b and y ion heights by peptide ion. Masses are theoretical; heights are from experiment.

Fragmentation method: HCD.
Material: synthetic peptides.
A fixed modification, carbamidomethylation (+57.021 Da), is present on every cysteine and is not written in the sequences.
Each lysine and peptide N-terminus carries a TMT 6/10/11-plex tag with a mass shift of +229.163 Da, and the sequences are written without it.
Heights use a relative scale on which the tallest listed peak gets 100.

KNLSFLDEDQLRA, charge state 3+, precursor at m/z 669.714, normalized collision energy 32
246.156   5 <y2>
294.218   11 <b1++>
351.239   28 <b2++>
407.781   41 <b3++>
451.297   63 <b4++>
487.299   73 <y4>
524.831   46 <b5++>
581.373   30 <b6++>
587.428   4 <b1>
602.326   16 <y5>
638.887   100 <b7++>
701.471   4 <b2>
703.408   22 <b8++>
731.368   41 <y6>
760.922   84 <b9++>
814.555   2 <b3>
824.951   20 <b10++>
846.395   23 <y7>
881.493   6 <b11++>
901.587   2 <b4>
959.479   15 <y8>
1048.656   2 <b5>
1106.548   11 <y9>
1193.580   14 <y10>
1306.664   2 <y11>
1420.707   3 <y12>

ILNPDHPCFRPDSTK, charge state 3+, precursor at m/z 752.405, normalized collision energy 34
343.254   18 <b1>
376.276   3 <y1>
456.338   11 <b2>
540.306   3 <y7++>
564.355   16 <y3>
570.381   14 <b3>
620.321   2 <y8++>
667.434   2 <b4>
668.848   11 <y9++>
737.377   100 <y10++>
740.390   4 <b10++>
776.435   8 <y5>
782.461   49 <b5>
843.417   13 <y12++>
846.430   11 <b12++>
900.438   9 <y13++>
919.520   5 <b6>
956.980   12 <y14++>
1336.688   2 <y9>

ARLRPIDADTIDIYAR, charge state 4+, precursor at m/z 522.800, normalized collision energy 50
175.119   100 <y1>
229.158   8 <b2++>
242.836   1 <b4+++>
246.156   26 <y2>
275.187   2 <b5+++>
285.700   1 <b3++>
301.207   9 <b1>
312.882   2 <b6+++>
351.224   51 <b7+++>
363.750   8 <b4++>
374.903   3 <b8+++>
409.219   55 <y3>
412.277   16 <b5++>
413.245   20 <b9+++>
457.308   6 <b2>
468.819   18 <b6++>
522.303   60 <y4>
526.332   65 <b7++>
561.851   15 <b8++>
619.364   49 <b9++>
637.330   53 <y5>
669.888   2 <b10++>
726.494   1 <b4>
750.414   4 <y6>
823.546   1 <b5>
851.462   2 <y7>

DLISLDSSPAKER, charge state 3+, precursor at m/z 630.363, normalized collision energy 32
175.119   12 <y1>
304.162   1 <y2>
345.197   10 <b1>
415.258   9 <y5++>
458.281   9 <b2>
458.774   3 <y6++>
502.290   100 <y7++>
559.804   2 <y8++>
571.365   13 <b3>
616.346   4 <y9++>
658.397   9 <b4>
659.862   7 <y10++>
716.404   7 <y11++>
771.481   3 <b5>
772.946   9 <y12++>
793.464   2 <b11++>
829.509   7 <y5>
857.985   14 <b12++>
886.508   39 <b6>
916.541   2 <y6>
973.540   3 <b7>
1003.573   2 <y7>
1060.572   3 <b8>
1118.600   3 <y8>
1318.716   2 <y10>

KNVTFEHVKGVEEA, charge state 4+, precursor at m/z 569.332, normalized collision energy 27
219.098   4 <y2>
294.218   7 <b1++>
348.140   7 <y3>
351.239   4 <b2++>
400.773   6 <b3++>
438.924   100 <b7+++>
451.297   8 <b4++>
471.947   33 <b8+++>
480.782   7 <y7++>
504.230   5 <y5>
524.831   11 <b5++>
549.311   16 <y8++>
589.353   95 <b6++>
591.033   93 <b9+++>
610.040   17 <b10+++>
643.063   32 <b11+++>
657.882   36 <b7++>
686.077   28 <b12+++>
707.416   21 <b8++>
729.091   7 <b13+++>
737.891   3 <y11++>
861.488   31 <y6>
960.556   11 <y7>
1177.698   2 <b6>

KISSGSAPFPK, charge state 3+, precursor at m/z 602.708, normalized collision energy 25
237.168   5 <y2++>
294.218   2 <b1++>
310.702   1 <y3++>
350.760   3 <b2++>
359.228   21 <y4++>
376.276   2 <y1>
394.276   4 <b3++>
394.747   1 <y5++>
437.792   4 <b4++>
466.302   3 <b5++>
473.328   50 <y2>
509.818   17 <b6++>
545.337   100 <b7++>
593.863   8 <b8++>
620.397   6 <y3>
667.398   34 <b9++>
717.450   46 <y4>
788.487   4 <y5>
875.519   2 <y6>
932.540   3 <y7>
1018.630   4 <b6>
1089.667   23 <b7>
1333.788   3 <b9>

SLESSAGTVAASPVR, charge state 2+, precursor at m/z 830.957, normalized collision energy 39
175.119   83 <y1>
274.187   2 <y2>
317.202   100 <b1>
371.240   35 <y3>
430.286   46 <b2>
458.272   18 <y4>
508.280   6 <y11++>
529.309   11 <y5>
559.329   62 <b3>
600.346   14 <y6>
646.361   22 <b4>
699.415   9 <y7>
733.393   23 <b5>
800.462   6 <y8>
804.430   17 <b6>
857.484   16 <y9>
861.452   20 <b7>
928.521   13 <y10>
962.499   28 <b8>
1015.553   15 <y11>
1061.568   12 <b9>
1102.585   32 <y12>
1132.605   14 <b10>
1203.642   8 <b11>
1231.628   15 <y13>
1290.674   4 <b12>
1344.712   9 <y14>
1387.727   1 <b13>
1486.795   3 <b14>